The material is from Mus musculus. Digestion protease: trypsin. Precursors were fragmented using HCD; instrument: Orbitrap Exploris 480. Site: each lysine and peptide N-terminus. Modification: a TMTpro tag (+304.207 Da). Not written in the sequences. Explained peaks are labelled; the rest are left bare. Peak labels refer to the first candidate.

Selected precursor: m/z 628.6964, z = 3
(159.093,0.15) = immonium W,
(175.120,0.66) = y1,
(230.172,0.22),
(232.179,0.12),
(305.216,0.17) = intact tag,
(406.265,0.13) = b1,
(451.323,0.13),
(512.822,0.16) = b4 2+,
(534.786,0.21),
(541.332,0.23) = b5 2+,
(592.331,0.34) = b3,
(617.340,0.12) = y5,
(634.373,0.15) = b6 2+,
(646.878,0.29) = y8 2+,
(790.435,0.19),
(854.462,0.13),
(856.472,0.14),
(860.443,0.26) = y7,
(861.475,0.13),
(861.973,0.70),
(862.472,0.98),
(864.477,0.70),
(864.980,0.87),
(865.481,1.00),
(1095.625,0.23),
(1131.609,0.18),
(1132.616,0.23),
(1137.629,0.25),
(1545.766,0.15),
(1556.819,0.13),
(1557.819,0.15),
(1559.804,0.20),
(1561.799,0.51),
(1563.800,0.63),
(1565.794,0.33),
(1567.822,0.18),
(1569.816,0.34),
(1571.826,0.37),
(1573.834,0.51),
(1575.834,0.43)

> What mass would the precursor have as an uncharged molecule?
1883.067 Da. Working: subtract the proton mass 1.00728 from the m/z, then multiply by 3.

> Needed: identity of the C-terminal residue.
R (arginine).

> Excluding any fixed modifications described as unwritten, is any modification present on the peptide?
No, none to report.

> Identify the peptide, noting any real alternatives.
- TADKGWQNSIR (0.99)

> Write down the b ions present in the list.
b1, b3, b4, b5 and b6.

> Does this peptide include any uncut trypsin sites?
1 in total, after K4.

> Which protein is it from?
Forkhead box protein K1 (Foxk1, P42128), residues 330 to 340; the same sequence is also encoded elsewhere (other genes: 1).

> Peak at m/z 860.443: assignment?
Peak at m/z 860.443, assigned y7: the last 7 residues (GWQNSIR), charge 1+.